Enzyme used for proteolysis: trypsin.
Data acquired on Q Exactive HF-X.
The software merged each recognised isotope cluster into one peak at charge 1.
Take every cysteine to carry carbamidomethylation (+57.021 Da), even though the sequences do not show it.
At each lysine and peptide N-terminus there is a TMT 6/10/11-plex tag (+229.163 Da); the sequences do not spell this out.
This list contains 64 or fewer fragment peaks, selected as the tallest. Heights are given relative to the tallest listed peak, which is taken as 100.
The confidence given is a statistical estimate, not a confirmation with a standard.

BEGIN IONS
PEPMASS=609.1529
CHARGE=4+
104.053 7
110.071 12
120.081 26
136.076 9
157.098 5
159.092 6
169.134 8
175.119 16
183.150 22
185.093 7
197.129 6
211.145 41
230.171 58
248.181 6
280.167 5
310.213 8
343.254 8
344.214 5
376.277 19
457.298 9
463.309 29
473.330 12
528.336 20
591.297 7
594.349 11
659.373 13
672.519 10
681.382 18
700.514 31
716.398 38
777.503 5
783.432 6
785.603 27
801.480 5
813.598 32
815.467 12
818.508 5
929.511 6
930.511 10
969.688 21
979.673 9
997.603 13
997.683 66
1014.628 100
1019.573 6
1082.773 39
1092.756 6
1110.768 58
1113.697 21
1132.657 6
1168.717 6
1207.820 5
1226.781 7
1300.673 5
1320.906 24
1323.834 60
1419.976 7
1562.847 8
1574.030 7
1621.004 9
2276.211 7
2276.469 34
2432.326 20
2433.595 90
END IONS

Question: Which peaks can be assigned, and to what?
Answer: y1 (175.119); y5 (818.508); y7 (1014.628); y8 (1113.697); y9 (1226.781); y10 (1323.834); y13 (1621.004); b1 (343.254); b2 (700.514); b3 (813.598); b5 (997.683); b6 (1110.768); b7 (1207.820); b8 (1320.906); b9 (1419.976); y5-NH3 (801.480); y7-NH3 (997.603); b5-H2O (979.673); b6-H2O (1092.756); a2 (672.519); a3 (785.603); a5 (969.688); a6 (1082.773); precursor (2433.595); int. PS-CO (157.098); int. VP-CO (169.134); int. LP-CO (183.150); int. PS (185.093); int. VP (197.129); int. LP (211.145); int. PLV (310.213); whole tag (230.171)

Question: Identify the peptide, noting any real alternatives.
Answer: LKLPSIPLVPVSAQKR (near certain)

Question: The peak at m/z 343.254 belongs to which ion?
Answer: m/z 343.254 is due to b1, that is, the first residue (L), charge 1+.

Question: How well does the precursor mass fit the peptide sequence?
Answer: Calc. m/z 609.1527, error +0.4 ppm.

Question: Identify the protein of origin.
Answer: Mitochondrial import receptor subunit TOM34 (TOMM34, Q15785), residues 142 to 157.